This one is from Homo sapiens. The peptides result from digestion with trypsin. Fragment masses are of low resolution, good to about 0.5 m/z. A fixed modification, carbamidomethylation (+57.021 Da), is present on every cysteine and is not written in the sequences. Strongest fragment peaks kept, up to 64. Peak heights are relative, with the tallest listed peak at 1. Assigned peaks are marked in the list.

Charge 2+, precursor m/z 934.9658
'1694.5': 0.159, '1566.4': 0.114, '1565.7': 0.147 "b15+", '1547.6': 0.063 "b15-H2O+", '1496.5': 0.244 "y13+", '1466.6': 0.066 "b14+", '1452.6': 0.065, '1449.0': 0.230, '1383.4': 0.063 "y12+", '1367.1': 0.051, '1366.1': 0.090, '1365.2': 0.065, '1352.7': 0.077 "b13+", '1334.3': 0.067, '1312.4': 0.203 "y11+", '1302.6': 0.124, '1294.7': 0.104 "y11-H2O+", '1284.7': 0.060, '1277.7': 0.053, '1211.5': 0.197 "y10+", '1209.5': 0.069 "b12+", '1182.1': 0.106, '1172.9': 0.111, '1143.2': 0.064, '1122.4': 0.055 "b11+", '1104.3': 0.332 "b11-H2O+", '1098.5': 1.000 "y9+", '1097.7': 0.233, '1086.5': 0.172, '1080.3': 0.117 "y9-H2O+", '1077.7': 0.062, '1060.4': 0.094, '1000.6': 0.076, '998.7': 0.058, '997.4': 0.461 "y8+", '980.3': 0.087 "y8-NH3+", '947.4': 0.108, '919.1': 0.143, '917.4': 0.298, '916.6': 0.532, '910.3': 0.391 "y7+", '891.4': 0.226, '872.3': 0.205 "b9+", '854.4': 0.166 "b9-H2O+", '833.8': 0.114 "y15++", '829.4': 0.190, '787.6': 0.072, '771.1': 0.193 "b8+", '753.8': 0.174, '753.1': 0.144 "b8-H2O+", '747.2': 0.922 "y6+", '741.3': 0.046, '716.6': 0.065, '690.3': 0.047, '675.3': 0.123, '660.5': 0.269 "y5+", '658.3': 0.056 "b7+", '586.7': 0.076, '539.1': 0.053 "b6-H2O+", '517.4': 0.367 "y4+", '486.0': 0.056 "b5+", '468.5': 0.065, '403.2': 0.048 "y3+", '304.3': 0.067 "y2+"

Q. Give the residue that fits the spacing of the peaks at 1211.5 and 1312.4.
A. It works out to 100.9, which fits threonine (T) (residue mass 101.0).

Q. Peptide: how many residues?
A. The peptide has 17 residues.

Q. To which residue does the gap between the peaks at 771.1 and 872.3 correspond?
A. The distance between the peaks is 101.2, which fits the residue mass of threonine (T), 101.0.

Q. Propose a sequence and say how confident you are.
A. DSGIIATLTSYSE(me)NVER
Chance of being right: 90%
Alternatives: -

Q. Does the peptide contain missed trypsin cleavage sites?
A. There are none.

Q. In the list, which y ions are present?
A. y2, y3, y4, y5, y6, y7, y8, y9, y10, y11, y12, y13 and y15.

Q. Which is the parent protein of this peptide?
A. Protein TANC2 (TANC2, Q9HCD6), residues 178 to 194.

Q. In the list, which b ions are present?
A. b5, b7, b8, b9, b11, b12, b13, b14 and b15.